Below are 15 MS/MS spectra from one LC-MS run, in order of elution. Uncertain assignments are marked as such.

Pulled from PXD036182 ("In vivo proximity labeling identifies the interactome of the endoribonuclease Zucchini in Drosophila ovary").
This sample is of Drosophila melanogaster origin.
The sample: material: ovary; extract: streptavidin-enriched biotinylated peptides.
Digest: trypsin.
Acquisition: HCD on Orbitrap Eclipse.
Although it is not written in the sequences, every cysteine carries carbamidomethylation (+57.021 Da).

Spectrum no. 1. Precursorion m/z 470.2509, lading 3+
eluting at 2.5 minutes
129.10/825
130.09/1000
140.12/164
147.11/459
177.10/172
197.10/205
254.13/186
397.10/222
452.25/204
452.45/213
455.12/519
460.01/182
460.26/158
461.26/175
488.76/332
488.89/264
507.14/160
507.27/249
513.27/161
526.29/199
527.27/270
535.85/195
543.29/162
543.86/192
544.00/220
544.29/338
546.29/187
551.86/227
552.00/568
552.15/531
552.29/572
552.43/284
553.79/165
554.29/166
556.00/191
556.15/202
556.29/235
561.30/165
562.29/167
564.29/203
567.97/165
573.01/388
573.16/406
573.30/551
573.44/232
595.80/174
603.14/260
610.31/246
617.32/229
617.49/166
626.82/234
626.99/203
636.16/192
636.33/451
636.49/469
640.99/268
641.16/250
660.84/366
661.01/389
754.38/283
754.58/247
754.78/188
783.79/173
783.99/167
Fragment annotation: none
Candidate peptides: unknown

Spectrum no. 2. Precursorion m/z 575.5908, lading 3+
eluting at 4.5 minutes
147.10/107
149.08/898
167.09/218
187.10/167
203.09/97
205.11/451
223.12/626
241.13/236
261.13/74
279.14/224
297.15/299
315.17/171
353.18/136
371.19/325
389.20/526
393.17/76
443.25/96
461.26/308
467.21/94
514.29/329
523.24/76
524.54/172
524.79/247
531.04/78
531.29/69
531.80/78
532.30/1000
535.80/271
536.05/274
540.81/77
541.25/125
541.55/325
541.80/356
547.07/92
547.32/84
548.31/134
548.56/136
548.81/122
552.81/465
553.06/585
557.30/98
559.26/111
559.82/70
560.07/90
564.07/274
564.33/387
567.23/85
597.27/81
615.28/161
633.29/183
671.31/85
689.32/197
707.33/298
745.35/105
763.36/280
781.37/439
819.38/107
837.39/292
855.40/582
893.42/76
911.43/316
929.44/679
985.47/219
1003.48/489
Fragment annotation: none
Candidate peptides: none found

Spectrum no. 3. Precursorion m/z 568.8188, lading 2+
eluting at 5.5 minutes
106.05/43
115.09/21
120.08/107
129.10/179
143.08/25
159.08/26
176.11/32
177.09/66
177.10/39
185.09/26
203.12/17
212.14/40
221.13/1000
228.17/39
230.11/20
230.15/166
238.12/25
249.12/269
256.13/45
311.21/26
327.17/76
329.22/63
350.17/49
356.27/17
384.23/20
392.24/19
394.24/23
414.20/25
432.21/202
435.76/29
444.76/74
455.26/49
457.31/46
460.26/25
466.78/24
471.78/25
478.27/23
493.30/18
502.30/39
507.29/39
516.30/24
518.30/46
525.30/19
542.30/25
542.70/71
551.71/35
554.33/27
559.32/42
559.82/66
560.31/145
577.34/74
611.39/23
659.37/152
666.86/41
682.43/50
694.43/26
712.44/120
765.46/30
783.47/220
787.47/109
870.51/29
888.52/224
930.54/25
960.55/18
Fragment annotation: none
Candidate peptides: unidentified

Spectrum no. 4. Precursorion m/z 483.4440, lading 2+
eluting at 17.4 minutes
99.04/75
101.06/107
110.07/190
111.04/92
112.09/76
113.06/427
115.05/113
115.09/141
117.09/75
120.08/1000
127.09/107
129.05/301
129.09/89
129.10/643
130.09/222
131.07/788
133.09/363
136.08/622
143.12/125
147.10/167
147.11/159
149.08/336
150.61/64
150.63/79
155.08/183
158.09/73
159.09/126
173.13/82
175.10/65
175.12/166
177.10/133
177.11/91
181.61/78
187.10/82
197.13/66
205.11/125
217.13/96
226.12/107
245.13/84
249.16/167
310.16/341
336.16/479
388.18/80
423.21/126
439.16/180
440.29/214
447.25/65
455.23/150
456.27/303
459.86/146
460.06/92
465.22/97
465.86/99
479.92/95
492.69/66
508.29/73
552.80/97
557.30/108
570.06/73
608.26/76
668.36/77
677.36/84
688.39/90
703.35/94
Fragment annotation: none
Candidate peptides: unassigned

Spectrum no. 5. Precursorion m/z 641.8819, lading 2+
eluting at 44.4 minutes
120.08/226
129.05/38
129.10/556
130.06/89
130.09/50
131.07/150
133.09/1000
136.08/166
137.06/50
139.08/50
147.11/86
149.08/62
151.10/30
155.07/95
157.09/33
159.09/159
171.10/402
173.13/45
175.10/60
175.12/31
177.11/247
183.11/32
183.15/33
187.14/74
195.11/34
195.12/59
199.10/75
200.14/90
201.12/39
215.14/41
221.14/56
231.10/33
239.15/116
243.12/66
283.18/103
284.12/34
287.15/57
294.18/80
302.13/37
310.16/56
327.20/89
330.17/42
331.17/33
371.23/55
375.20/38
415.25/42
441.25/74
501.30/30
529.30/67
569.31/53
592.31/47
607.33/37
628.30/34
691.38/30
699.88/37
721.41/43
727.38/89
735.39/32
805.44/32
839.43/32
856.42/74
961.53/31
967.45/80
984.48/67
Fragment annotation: none
Candidate peptides: no confident match

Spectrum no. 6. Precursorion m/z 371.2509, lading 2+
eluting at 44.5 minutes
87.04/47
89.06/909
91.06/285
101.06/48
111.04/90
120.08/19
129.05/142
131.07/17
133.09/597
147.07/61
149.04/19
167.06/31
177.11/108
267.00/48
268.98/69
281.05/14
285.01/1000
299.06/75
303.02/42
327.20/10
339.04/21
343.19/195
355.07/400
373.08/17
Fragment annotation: none
Candidate peptides: no confident match

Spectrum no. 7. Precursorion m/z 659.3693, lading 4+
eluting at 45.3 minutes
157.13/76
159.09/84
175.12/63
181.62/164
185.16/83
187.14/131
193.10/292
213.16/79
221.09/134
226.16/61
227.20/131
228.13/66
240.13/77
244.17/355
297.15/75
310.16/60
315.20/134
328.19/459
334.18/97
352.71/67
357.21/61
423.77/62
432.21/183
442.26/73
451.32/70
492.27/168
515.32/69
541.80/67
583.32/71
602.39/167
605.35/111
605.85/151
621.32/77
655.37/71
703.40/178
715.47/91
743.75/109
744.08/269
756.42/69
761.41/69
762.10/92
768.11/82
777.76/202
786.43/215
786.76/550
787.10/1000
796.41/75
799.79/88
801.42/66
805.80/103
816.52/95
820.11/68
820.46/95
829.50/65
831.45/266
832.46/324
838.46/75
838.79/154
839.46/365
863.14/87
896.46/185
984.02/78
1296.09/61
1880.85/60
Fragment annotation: 193.10: a2, 221.09: b2, 334.18: b3, 602.39: y5, 715.47: y6, 796.41: b14²⁺, 816.52: y7
Candidate peptides:
1) GYIVGERGQKIEFNLNTLVEKVK, probability 0.85
Monoisotopic mass: 2633.4541 Da
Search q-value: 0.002

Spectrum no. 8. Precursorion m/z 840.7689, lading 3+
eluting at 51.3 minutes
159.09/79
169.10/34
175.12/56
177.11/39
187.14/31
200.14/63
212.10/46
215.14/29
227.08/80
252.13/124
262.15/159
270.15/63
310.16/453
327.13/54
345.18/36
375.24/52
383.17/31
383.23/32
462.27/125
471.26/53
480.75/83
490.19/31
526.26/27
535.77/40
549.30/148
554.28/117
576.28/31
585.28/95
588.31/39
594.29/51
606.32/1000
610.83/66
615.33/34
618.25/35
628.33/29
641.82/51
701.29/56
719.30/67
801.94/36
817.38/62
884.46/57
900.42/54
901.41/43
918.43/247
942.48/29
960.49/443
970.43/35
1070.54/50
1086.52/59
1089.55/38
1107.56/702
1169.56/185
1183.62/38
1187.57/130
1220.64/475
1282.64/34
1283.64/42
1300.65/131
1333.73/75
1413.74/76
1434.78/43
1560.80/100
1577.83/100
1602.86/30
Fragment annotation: 175.12: y1, 187.14: a2, 215.14: b2, 471.26: b5, 554.28: y9²⁺, 610.83: y10²⁺, 1089.55: y9-H2O, 1107.56: y9, 1169.56: b12-H2O, 1187.57: b12, 1220.64: y10, 1282.64: b13-H2O, 1283.64: b13-H2O M+1, 1300.65: b13, 1333.73: y11, 1413.74: b14
Candidate peptides:
1) LTAANSNLSEADLLQAK[+42.0106]AESLYR, probability 0.65

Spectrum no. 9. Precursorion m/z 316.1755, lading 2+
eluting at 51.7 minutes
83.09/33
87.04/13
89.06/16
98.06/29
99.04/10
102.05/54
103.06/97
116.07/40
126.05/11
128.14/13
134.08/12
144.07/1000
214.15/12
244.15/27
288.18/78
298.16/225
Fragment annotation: none
Candidate peptides: no peptide assigned

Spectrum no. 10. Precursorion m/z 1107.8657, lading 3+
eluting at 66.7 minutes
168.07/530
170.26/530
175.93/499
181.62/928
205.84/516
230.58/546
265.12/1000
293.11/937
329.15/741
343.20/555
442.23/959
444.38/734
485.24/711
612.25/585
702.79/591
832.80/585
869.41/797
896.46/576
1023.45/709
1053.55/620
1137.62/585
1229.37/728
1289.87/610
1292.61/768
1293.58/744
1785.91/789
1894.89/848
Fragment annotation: none
Candidate peptides: not identified

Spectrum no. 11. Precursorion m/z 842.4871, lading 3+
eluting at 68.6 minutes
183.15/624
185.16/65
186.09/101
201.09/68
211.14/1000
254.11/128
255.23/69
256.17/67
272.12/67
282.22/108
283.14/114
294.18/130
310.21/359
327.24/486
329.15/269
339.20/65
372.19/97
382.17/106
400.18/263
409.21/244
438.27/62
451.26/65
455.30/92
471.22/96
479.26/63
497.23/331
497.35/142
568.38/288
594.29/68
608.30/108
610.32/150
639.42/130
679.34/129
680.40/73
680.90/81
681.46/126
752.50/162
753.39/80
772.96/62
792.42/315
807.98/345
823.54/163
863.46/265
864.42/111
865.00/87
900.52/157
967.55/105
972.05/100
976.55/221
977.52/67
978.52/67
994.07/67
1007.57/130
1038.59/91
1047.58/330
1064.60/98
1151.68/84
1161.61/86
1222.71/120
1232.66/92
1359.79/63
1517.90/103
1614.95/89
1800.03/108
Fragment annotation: none
Candidate peptides: no confident match

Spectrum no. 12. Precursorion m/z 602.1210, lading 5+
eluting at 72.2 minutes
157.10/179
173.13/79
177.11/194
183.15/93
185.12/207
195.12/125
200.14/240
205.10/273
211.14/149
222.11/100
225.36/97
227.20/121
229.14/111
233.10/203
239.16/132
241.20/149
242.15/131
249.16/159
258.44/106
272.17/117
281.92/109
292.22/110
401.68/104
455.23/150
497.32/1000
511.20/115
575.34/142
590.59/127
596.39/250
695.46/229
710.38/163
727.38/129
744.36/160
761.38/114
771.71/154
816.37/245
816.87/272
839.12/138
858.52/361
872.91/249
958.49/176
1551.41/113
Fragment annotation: none
Candidate peptides: unknown

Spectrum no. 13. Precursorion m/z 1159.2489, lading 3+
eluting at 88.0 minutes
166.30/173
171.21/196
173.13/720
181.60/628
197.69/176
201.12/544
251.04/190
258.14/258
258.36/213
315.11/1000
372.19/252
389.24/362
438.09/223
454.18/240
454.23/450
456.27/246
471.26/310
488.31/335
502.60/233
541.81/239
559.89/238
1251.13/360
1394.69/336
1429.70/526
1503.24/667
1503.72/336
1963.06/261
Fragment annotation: 173.13: a2, 201.12: b2, 258.14: b3, 372.19: b4, 389.24: y3, 454.23: b5-NH3, 471.26: b5, 488.31: y4, 1429.70: y25²⁺, 1503.24: y26²⁺
Candidate peptides:
1) TVGNVFATDAILATIMCSTRSNYSWDIVIEK, probability 0.60

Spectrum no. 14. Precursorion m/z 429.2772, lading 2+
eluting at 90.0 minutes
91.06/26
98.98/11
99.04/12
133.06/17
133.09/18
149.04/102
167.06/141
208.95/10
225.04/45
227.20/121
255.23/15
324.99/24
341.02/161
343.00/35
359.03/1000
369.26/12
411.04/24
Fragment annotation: none
Candidate peptides: unassigned

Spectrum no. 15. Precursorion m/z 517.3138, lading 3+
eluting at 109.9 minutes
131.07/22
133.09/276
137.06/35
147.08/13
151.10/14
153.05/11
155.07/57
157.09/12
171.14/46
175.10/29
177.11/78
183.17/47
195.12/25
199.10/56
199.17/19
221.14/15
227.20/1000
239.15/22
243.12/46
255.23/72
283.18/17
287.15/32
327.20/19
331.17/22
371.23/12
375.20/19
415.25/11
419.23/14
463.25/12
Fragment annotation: none
Candidate peptides: not identified